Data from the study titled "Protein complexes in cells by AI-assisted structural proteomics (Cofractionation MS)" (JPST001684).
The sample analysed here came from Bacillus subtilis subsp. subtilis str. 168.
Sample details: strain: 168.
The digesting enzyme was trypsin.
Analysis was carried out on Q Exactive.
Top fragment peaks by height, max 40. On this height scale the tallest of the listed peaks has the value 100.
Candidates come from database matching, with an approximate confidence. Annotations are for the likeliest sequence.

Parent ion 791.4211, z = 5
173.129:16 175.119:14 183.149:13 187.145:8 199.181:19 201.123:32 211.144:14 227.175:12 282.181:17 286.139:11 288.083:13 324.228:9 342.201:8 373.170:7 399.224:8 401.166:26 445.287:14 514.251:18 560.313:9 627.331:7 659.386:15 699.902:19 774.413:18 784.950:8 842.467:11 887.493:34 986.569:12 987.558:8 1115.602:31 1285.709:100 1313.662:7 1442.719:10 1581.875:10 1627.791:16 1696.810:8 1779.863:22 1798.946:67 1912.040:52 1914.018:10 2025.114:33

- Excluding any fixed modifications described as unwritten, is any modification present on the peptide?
  Modifications to report: none.

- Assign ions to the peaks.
  y1 +R 175.119, y4 +AAK 445.287, y5 +D 560.313, y6 +V 659.386, y7 +D 774.413, y8 +L 887.493, y9 +V 986.569, y10 +E 1115.602, y12 +GL 1285.709, y13^2 +I 699.902, y15^2 +GL 784.950, y16^2 +D 842.467, y17 +D 1798.946, y18 +L 1912.040, y19 +L 2025.114, b2 +IS 201.123, b12 1313.662, b13 +E 1442.719, b15 +QG 1627.791, b3-H2O 282.181, b16-H2O 1696.810, a2 173.129, internal IL-CO 199.181, internal IL 227.175, internal DGL 286.139, internal DDG 288.083, internal LLD 342.201, internal EGLV 399.224, internal LDDG 401.166

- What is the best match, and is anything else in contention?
  ISVTYEGLVHDVEQGSTILLDDGLIGLEVLDVDAAKR
Confidence in the match: 0.99

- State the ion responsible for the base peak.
  You are looking at y12 at m/z 1285.709, which corresponds to the last 12 residues (GLEVLDVDAAKR), charge 1+.